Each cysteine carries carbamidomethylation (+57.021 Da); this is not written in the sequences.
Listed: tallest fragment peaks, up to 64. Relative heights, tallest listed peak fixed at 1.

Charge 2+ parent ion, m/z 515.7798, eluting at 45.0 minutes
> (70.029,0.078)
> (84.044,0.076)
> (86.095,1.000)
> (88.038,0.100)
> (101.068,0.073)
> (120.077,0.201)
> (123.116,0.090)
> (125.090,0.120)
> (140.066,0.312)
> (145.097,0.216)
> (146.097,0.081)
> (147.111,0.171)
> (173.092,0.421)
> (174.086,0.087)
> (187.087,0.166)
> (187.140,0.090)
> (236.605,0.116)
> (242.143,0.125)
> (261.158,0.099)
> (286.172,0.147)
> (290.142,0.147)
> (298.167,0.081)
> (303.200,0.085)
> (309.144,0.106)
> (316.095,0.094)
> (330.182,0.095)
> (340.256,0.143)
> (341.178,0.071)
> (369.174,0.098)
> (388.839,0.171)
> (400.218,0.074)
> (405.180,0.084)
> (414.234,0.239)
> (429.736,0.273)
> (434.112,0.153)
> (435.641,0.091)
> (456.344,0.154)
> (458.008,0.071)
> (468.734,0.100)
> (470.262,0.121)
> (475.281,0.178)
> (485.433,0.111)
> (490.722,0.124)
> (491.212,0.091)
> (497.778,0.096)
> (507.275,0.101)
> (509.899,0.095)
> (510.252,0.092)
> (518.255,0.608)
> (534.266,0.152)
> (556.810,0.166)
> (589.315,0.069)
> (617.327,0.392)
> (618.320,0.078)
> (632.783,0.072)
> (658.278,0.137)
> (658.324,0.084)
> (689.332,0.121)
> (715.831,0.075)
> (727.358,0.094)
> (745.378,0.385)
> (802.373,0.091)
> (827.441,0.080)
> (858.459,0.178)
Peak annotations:
290.142: y2
405.180: y3
518.255: y4
617.327: y5
745.378: y6
858.459: y7
429.736: y7 2+
173.092: b2
286.172: b3
414.234: b4
145.097: a2
507.275: precursor-NH3 2+
84.044: immonium Q-NH3
86.095: immonium L/I
88.038: immonium D
What it could be:
  TALQVLDDR - confident
Modified residues: none
Calculated mass: 1029.5455 Da
Share of listed intensity explained: 44%
Bonds covered: 6 of 8
Observed mass: 1029.545 Da

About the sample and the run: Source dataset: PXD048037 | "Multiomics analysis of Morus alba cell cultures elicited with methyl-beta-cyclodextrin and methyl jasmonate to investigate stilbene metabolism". This sample is of Morus alba origin. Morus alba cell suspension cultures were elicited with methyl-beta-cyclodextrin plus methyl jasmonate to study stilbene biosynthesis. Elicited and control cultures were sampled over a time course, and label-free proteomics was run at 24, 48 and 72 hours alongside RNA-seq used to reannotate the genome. Digestion protease: trypsin. Mass spectrometer 6550 iFunnel Q-TOF LC/MS, fragmentation CID.